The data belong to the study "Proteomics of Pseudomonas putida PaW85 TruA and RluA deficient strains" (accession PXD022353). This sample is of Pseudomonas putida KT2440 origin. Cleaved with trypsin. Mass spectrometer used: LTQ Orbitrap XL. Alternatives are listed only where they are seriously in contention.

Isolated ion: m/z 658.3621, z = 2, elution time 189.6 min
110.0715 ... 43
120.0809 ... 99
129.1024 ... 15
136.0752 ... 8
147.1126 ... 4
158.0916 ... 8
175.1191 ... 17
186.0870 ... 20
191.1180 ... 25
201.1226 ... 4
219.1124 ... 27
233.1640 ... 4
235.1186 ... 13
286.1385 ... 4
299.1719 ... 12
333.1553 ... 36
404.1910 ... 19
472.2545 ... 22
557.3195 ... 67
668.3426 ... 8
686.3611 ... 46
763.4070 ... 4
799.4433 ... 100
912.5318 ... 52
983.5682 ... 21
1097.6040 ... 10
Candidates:
  FANALLEPVWR (almost certain, 99%)
Elemental formula: C63H94N16O15
Theoretical neutral mass: 1314.7085 Da
Precursor mass error: +0.9 ppm
Bond coverage: 7 of 10
Protein match: Glucose-6-phosphate 1-dehydrogenase (zwf, Q88C32)
Position in protein: 194-204
Protein's organism: Pseudomonas putida
Order taken from the database: F1-A2, P8-W10
Peak annotations:
| m/z | ion |
|---|---|
| 799.4433 | y6 |
| 120.0809 | F immonium |
| 557.3195 | y4 |
| 912.5318 | y7 |
| 686.3611 | y5 |
| 333.1553 | b3 |
| 219.1124 | b2 |
| 191.1180 | a2 |
| 983.5682 | y8 |
| 186.0870 | AN internal |
| 404.1910 | b4 |
| 175.1191 | y1 |
| 299.1719 | NAL internal |
| 1097.6040 | y9 |
| 668.3426 | y5-H2O |
| 158.0916 | y1-NH3 |